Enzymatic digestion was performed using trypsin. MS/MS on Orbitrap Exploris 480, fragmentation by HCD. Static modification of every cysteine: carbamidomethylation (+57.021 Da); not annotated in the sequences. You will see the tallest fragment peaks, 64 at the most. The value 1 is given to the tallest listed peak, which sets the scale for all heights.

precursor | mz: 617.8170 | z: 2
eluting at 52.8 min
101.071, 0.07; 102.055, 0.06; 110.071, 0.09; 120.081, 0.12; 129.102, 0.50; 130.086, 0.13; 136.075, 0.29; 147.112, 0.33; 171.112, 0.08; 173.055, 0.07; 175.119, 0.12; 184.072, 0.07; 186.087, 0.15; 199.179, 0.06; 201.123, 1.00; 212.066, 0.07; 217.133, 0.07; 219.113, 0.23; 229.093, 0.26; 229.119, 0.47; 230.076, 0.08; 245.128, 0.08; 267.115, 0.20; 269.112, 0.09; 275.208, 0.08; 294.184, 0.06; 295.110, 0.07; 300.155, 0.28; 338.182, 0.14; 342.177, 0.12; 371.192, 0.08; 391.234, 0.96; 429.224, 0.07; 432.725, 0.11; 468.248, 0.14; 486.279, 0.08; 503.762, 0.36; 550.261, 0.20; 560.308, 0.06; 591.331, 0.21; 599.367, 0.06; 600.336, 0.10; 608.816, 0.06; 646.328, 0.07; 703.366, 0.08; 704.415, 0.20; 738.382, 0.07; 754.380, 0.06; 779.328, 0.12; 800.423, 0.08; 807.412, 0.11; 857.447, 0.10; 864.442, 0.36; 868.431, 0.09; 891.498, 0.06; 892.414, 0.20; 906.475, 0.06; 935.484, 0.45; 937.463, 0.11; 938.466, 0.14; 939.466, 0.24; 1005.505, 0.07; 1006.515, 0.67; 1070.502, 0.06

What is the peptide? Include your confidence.
DIAACLGQMKK
Conf.: near certain

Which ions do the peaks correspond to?
imm(Q) 101.071, y1-H2O 129.102, y1-NH3 130.086, y1 147.112, LG internal 171.112, GQ internal 186.087, a2 201.123, b2 229.119, y2 275.208, b3 300.155, b4 371.192, y7^2 432.725, y8^2 468.248, y9^2 503.762, y10^2 560.308, y5 591.331, prec-H2O^2 608.816, y6 704.415, y7 864.442, y8 935.484, y9 1006.515, b10-H2O 1070.502

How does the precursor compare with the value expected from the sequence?
The calculated m/z comes out at 617.8178, for an error of -1.2 ppm.